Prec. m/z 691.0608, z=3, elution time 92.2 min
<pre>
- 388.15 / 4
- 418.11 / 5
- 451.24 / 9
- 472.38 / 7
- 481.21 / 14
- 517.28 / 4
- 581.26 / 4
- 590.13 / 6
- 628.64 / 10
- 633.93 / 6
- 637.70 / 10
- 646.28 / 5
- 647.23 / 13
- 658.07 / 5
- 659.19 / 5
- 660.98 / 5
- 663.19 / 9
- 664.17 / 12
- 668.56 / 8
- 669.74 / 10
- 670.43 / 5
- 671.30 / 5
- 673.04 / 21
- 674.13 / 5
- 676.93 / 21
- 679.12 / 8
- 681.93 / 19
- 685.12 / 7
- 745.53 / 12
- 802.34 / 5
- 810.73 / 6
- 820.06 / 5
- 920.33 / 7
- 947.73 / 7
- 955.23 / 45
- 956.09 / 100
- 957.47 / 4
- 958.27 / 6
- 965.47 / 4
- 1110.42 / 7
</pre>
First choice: (tmtpro)-YLSELAEQPERK(tmtpro)
Probability correct: 0.98
Calculated mass: 2070.1607 Da
Share of listed intensity explained: 12%
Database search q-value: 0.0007
Protein: Histone acetyltransferase KAT8 (KAT8, Q9H7Z6)
Residues: 126-137
Taxon: Homo sapiens
Measured neutral mass: 2070.161 Da
Order not shown by the fragments: Y1-E4, L5-E7, Q8-R11
Fragment annotation:
y5^2+ 481.21
y8^2+ 637.70
y1 451.24
b9^2+ or b3 668.56
prec-H2O^3+ 685.12
b7 1110.42

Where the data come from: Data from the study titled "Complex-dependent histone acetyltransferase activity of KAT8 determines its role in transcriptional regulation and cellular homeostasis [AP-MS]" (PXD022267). Species sampled: Homo sapiens. Sample details: strain: THP-1; material: cells, anti-FLAG immunoprecipitate; treatment: anti-FLAG pull-down; mixed bait: parental, FLAG-KANSL2, FLAG-KANSL3, FLAG-KAT8. The peptides result from digestion with trypsin. The instrument in this experiment was Orbitrap Fusion Lumos; ions were fragmented by CID. Expect fragment mass errors of up to 0.5 m/z.